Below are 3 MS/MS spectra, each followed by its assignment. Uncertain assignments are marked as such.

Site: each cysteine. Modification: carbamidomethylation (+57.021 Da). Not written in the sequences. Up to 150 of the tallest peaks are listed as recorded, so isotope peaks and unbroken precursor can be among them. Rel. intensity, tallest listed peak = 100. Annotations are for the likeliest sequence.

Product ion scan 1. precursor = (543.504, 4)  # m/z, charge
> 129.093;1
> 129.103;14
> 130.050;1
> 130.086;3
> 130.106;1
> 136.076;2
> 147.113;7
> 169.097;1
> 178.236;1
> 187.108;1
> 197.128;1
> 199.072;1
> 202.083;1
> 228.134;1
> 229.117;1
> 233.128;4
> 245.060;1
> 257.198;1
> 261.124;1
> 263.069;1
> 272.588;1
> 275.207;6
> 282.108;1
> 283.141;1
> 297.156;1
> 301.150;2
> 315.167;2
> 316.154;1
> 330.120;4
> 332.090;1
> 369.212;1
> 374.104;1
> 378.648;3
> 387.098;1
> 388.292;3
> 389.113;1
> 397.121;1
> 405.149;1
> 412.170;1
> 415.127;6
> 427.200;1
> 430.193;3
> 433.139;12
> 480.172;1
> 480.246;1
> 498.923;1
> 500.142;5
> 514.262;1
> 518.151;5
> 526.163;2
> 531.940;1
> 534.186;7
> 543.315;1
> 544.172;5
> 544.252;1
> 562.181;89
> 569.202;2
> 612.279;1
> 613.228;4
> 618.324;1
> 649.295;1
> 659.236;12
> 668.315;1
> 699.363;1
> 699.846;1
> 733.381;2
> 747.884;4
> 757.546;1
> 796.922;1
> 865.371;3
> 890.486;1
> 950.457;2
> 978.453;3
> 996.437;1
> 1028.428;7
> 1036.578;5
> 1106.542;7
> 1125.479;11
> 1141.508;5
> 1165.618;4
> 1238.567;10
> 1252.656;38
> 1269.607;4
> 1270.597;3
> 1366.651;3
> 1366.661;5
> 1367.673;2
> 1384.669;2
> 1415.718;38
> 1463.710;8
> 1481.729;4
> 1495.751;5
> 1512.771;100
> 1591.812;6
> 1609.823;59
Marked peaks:
m/z 129.103: y1-H2O
m/z 130.086: y1-NH3
m/z 130.106: y1-H2O 13C
m/z 136.076: immonium Y
m/z 147.113: y1
m/z 199.072: b2-CH4SO
m/z 233.128: int PY-CO
m/z 245.060: b2-H2O
m/z 257.198: y2-H2O
m/z 261.124: int PY
m/z 263.069: b2
m/z 275.207: y2
m/z 332.090: b3-H2O
m/z 388.292: y3
m/z 415.127: b4-H2O
m/z 433.139: b4
m/z 534.186: a5
m/z 562.181: b5
m/z 659.236: b6
m/z 699.363: y11-H2O 2+
m/z 699.846: y11-NH3 2+
m/z 747.884: y12-H2O 2+
m/z 1036.578: y8
m/z 1165.618: y9
m/z 1252.656: y10
m/z 1415.718: y11
m/z 1495.751: y12-NH3
m/z 1512.771: y12
m/z 1591.812: y13-H2O
m/z 1609.823: y13
Suggested sequence: M(ox)DST(-h2o)EPPYSESRFEEIKK, long shot, 35%; alternatively M(ox)DS(-h2o)TEPPYSESRFEEIKK, long shot, 25%; alternatively M(ox)D(-h2o)STEPPYSESRFEEIKK, long shot, 20%; alternatively another sequence or form, long shot, 20%
The fragments leave the site open.

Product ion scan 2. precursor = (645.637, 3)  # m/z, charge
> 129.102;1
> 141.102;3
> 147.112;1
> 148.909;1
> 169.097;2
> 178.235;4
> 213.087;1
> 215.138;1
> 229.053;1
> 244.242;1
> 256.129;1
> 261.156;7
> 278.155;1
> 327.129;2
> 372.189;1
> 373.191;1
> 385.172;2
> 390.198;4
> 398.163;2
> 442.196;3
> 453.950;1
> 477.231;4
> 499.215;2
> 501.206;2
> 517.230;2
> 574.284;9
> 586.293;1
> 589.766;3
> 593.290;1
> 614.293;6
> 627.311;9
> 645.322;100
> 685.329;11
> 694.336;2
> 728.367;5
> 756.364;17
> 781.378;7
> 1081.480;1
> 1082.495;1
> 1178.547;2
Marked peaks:
m/z 129.102: y1-H2O
m/z 141.102: int AP-CO
m/z 147.112: y1
m/z 169.097: int AP
m/z 213.087: int PD
m/z 278.155: y2
m/z 327.129: int PDN
m/z 501.206: b4
m/z 586.293: a5
m/z 589.766: y11 2+
m/z 593.290: y5
m/z 614.293: b5
m/z 685.329: b6
m/z 694.336: y6
m/z 728.367: a7
m/z 756.364: b7
m/z 781.378: y7
m/z 1081.480: y10
m/z 1082.495: b10
m/z 1178.547: y11
Suggested sequence: DRDNIAAPDNASTSVEMK isolated at M+1, near certain, 99%
From protein: snRNA-activating protein complex subunit 4 (LOC113495299, A0A7E5VN82)

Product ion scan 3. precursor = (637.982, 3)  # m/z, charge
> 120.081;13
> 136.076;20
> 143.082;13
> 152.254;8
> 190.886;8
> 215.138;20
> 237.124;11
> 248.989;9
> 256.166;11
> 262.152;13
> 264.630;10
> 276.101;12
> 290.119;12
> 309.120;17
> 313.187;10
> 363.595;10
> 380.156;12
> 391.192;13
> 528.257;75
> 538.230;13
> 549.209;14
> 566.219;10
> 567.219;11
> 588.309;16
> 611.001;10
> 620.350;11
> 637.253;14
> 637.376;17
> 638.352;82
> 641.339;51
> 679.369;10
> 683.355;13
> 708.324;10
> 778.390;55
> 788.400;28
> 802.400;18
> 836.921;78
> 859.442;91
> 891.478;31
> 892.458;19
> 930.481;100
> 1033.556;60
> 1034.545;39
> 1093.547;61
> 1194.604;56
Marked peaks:
m/z 120.081: immonium F
m/z 136.076: immonium Y
m/z 143.082: b2
m/z 215.138: int IT
m/z 262.152: y2
m/z 264.630: y4 2+
m/z 276.101: int M(ox)Q
m/z 290.119: b3
m/z 391.192: y3
m/z 528.257: y4
m/z 641.339: y5
m/z 788.400: y6
m/z 802.400: y14-NH3 2+
m/z 859.442: y7
m/z 930.481: y8
m/z 1093.547: y9
m/z 1194.604: y10
Suggested sequence: AAM(ox)QQGITYAAFIHESR isolated at M+2, near certain, 99%
From protein: UPF0415 protein C7orf25 homolog (LOC113500758, A0A7E5WAH8)

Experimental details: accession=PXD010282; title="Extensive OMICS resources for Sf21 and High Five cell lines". The study covers Spodoptera frugiperda and Trichoplusia ni. The peptides come from proteins digested with trypsin. These are deconvoluted peaks, so an ion of higher charge, the precursor included, can appear at its 1+ m/z.